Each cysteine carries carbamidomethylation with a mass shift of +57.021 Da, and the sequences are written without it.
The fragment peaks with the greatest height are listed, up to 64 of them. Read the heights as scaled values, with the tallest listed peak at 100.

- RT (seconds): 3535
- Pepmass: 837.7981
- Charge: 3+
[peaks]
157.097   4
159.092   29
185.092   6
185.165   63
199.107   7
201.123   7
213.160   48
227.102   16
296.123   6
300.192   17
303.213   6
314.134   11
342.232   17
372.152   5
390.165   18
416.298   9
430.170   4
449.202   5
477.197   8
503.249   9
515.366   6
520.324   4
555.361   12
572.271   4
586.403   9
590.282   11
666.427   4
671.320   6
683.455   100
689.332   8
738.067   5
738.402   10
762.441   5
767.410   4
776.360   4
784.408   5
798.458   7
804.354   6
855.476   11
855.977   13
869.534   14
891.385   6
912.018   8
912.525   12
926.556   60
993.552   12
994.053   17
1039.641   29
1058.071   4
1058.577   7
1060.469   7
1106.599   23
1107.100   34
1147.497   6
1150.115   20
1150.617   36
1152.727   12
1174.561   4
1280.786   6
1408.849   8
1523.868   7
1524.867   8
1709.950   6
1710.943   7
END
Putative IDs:
1. VLSPEYLWDQQLLGWPAVLRK (almost certain)
Formula: C120H183N29O30 | Calculated monoisotopic mass: 2510.3686 Da | Share of listed intensity explained: 91% | Cleavages seen: 18 of 20 | Observed mass: 2510.372 Da | Residues the ladder does not order: V1-L2, R20-K21
Peak identities: 683.455 (y6) | 185.165 (a2) | 926.556 (y8) | 213.160 (b2) | 1150.617 (y19^2 iso1) | 1107.100 (y18^2 iso1) | 159.092 (Imm-W) | 1039.641 (y9) | 1106.599 (y18^2) | 1150.115 (y19^2) | 390.165 (internal-PEY) | 342.232 (y6^2) | 994.053 (y16^2 iso1) | 300.192 (b3) | 227.102 (internal-PE) | 869.534 (y7) | 855.977 (y14^2 iso1) | 912.525 (y15^2 iso1) | 1152.727 (y10) | 993.552 (y16^2) | 314.134 (internal-SPE) | 855.476 (y14^2) | 738.402 (y18^3 iso1) | 586.403 (y5) | 503.249 (internal-PEYL) | 416.298 (y3) | 689.332 (internal-PEYLW) | 477.197 (internal-SPEY) | 1524.867 (y13 iso1) | 912.018 (y15^2) | 1408.849 (y12) | 201.123 (internal-LS) | 199.107 (internal-PE-28) | 1710.943 (y14 iso1) | 1058.577 (y17^2 iso1) | 1523.868 (y13) | 804.354 (internal-PEYLWD) | 303.213 (y2) | 185.092 (internal-SP) | 1709.950 (y14) | 296.123 (internal-SPE-18) | 515.366 (y4) | 1280.786 (y11) | 738.067 (y18^3) | 372.152 (internal-DQQ) | 762.441 (y13^2) | 520.324 (y9^2) | 157.097 (internal-SP-28) | 666.427 (y6-17) | 430.170 (internal-WDQ) | 1058.071 (y17^2)

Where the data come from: Organism(s): Homo sapiens. The enzyme used for digestion was trypsin. MS/MS fragmentation: HCD.